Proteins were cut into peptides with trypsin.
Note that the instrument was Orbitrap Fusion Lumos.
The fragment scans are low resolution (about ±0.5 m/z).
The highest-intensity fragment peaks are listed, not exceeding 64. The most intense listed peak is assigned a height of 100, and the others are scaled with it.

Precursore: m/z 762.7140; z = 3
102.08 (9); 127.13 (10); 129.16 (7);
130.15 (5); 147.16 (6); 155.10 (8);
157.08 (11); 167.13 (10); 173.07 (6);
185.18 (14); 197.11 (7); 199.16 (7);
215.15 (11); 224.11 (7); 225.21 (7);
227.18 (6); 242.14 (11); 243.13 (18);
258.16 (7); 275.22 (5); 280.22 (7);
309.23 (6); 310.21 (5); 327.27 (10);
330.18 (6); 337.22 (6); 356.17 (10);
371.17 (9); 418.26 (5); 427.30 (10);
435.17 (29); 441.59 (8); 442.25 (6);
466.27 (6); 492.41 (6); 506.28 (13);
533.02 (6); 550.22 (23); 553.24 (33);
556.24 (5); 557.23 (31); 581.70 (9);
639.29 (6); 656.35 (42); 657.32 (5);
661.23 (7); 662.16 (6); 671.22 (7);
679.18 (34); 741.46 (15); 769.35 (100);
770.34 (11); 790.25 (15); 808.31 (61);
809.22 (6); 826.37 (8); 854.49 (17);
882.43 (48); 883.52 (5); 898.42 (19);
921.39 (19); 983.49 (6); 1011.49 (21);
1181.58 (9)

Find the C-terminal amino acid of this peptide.
Lysine, K.

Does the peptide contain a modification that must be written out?
Yes, this peptide has carbamidomethylation on C18.

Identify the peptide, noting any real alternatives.
LGRDDVLLELGPSIEEDC[Carbamidomethyl]QK
ID confidence: very strong

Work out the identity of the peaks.
147.16,y1
258.16,y2-NH3
275.22,y2
309.23,b3-H2O
327.27,b3
435.17,y3
441.59,b8^2+
442.25,b4
506.28,b9^2+
550.22,y4
553.24,y9^2+
557.23,b5
581.70,y10^2+
639.29,b6-NH3
656.35,b6
657.32,b6 13C
661.23,y5-H2O
679.18,y5
741.46,a7
769.35,b7
770.34,b7 13C
790.25,y6-H2O
808.31,y6
809.22,y6 13C
854.49,a8
882.43,b8
883.52,b8 13C
921.39,y7
983.49,a9
1011.49,b9
1181.58,b11

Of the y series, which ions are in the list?
y1, y2, y3, y4, y5, y6, y7, y9 and y10.

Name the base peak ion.
Peak at m/z 769.35, assigned b7: the first 7 residues (LGRDDVL), charge 1+.